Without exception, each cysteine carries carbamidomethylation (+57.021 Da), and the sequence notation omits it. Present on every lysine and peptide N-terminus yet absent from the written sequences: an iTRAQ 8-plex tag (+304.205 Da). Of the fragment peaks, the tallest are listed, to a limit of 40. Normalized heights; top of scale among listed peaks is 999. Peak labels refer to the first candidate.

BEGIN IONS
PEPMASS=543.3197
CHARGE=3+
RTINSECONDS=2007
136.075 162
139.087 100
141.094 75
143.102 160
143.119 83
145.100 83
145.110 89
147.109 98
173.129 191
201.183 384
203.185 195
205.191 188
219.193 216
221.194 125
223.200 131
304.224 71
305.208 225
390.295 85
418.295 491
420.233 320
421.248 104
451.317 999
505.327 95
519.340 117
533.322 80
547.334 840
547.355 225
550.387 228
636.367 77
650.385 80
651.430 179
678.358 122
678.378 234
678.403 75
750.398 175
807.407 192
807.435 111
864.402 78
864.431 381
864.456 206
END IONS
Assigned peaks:
| m/z | ion |
|---|---|
| 451.317 | y1 |
| 550.387 | y2 |
| 651.430 | y3 |
| 418.295 | b1 |
| 547.334 | b2 |
| 678.378 | b3 |
| 807.435 | b4 |
| 864.456 | b5 |
| 390.295 | a1 |
| 519.340 | a2 |
| 650.385 | a3 |
Best candidate: LEMEGITVK
Confidence: 99%
Alternatives: none in contention
Calculated monoisotopic mass: 1626.9476 Da
Mass error: -6.3 ppm
Matched intensity: 44%
Backbone bonds with an ion: 8 of 8
From protein: Probable ATP-dependent RNA helicase DDX46 (DDX46, A0ABI7ZQW6)
Order not fixed by the main ion series: none

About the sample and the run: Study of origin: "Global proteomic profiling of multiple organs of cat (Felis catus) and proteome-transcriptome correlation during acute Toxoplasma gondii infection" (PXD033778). The analysed material came from Felis catus. Sample conditions: time: 7 days post-infection. Digestion of the proteins employed trypsin. Source instrument: TripleTOF 5600.